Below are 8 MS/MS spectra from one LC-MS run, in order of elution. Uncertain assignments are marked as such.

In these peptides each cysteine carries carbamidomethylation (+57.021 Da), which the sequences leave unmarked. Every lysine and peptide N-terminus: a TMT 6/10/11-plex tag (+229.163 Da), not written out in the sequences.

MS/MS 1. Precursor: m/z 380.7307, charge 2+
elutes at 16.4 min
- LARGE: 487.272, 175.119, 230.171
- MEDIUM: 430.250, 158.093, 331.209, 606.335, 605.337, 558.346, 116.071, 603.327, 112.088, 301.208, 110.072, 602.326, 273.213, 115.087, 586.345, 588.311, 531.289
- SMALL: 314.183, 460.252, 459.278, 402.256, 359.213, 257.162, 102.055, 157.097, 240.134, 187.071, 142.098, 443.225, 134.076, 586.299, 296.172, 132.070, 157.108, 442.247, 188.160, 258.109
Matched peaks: none made
Suggested sequence: no reliable match

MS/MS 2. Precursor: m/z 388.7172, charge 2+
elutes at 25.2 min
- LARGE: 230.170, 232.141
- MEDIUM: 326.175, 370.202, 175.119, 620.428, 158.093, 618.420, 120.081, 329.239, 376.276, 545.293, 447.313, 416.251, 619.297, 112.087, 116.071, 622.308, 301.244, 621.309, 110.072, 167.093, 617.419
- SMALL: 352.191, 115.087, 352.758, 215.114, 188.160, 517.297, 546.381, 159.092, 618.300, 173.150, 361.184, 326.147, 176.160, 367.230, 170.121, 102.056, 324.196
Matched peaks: none made
Suggested sequence: unassigned

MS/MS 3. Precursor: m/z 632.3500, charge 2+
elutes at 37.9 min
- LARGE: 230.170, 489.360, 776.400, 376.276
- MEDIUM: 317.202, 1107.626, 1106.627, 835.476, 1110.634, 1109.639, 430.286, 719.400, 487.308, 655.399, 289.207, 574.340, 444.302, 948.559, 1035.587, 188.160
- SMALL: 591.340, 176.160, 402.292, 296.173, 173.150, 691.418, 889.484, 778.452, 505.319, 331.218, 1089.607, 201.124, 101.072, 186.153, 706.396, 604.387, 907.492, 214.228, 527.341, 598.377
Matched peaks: none made
Suggested sequence: not identified
Some peaks fit a peptide that may have been co-isolated: SLGSSDLK (2+), giving 376.276 is y(1)+ | 430.286 is b(2)+ | 487.308 is b(3)+ | 489.360 is y(2)+ | 574.340 is b(4)+ | 604.387 is y(3)+ | 691.418 is y(4)+ | 776.400 is b(6)+ | 778.452 is y(5)+ | 835.476 is y(6)+ | 889.484 is b(7)+ | 948.559 is y(7)+

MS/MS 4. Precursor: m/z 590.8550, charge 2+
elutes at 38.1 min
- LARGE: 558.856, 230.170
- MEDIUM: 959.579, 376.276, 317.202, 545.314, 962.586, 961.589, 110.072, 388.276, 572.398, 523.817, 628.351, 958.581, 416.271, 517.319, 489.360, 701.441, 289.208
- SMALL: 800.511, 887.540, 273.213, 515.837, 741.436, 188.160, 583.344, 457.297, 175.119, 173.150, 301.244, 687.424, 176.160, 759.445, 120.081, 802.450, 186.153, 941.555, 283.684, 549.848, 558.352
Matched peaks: none made
Suggested sequence: no peptide assigned

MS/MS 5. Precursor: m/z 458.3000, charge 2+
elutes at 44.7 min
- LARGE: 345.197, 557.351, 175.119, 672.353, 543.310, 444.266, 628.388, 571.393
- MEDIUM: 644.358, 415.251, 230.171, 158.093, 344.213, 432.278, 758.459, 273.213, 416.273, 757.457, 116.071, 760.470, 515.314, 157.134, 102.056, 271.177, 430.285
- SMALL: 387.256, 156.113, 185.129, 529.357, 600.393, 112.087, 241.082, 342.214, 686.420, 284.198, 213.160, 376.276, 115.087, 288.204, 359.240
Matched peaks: none made
Suggested sequence: no reliable match

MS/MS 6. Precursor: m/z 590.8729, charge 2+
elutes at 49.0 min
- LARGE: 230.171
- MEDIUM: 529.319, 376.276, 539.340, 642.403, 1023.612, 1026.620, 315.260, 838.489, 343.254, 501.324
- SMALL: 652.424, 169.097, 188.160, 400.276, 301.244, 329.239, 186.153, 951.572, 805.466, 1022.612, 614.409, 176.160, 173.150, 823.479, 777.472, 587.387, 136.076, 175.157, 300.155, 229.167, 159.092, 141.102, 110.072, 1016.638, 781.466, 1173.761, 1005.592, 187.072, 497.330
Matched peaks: none made
Suggested sequence: not identified

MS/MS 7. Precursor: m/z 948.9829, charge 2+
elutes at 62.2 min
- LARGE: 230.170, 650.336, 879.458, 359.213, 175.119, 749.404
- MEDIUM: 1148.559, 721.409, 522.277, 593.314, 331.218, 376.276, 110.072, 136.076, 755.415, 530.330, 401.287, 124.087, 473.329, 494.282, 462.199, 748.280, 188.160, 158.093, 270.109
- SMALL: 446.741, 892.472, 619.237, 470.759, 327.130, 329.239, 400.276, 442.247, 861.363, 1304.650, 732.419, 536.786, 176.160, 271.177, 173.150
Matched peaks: none made
Suggested sequence: no peptide assigned

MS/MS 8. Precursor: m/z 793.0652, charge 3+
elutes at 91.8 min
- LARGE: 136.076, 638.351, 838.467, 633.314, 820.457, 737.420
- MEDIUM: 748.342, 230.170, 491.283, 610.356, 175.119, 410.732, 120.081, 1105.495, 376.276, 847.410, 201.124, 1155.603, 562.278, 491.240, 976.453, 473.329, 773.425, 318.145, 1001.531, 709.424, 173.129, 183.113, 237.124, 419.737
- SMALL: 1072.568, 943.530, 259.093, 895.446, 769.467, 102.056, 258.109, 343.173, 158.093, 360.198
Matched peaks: none made
Suggested sequence: unknown

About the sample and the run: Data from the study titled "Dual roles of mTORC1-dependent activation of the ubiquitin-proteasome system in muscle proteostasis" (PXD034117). Source species: Mus musculus. The sample: material: skeletal muscle. Digest: trypsin. Instrument of acquisition: Q Exactive HF.